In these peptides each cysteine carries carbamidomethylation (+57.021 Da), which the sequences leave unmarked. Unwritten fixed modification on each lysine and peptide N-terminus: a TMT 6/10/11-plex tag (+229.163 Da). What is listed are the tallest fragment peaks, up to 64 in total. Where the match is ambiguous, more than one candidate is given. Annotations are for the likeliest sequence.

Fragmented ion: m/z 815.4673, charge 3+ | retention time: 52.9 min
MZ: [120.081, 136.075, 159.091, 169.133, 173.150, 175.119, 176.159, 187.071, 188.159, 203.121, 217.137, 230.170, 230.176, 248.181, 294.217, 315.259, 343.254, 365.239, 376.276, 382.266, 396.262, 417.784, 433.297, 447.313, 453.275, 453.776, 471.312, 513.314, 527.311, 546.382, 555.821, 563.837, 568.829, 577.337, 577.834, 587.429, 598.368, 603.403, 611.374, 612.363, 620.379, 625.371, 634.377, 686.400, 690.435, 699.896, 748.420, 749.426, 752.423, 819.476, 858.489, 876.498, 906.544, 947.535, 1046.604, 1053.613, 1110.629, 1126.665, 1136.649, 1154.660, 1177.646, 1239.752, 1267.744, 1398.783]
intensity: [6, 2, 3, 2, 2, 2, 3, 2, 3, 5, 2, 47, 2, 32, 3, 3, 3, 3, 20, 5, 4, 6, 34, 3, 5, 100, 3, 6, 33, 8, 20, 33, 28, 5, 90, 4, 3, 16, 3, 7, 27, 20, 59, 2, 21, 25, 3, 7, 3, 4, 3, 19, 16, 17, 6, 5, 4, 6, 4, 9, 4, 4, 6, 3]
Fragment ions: 376.276 is y1 +K, 433.297 is y2 +G, 546.382 is y3 +L, 603.403 is y4 +G, 690.435 is y5 +S, 819.476 is y6 +E, 876.498 is y7 +G, 947.535 is y8 +A, 1046.604 is y9 +V, 1177.646 is y10 +M, 587.429 is b1 +K, 294.217 is b1++, 396.262 is b3++ +GF, 906.544 is b4 +D, 453.776 is b4++, 1053.613 is b5 +F, 527.311 is b5++, 1154.660 is b6 +T, 577.834 is b6++, 1267.744 is b7 +L, 634.377 is b7++, 1398.783 is b8 +M, 699.896 is b8++, 749.426 is b9++ +V, 858.489 is y7-H2O, 1136.649 is b6-H2O, 568.829 is b6-H2O++, 625.371 is b7-H2O++, 1126.665 is a6, 1239.752 is a7, 187.071 is internal-GE, 120.081 is imm. F, 230.170 is cleaved tag
What it could be: {"KGFDFTLMVAGESGLGK": "firm, 99%"}
Mods: only the fixed ones | Formula: C103[13C]12H185N22[15N]3O30S | Mass error: +1.9 ppm | Explained intensity: 75% | Stretches of unproven order: G2-F3

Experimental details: Organism: Rattus norvegicus. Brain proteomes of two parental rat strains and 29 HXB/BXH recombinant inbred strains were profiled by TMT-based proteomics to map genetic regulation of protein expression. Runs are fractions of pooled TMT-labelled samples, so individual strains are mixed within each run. Experimental condition: material: whole brain. Proteins were cut into peptides with trypsin. Data were collected with HCD fragmentation on Orbitrap Fusion.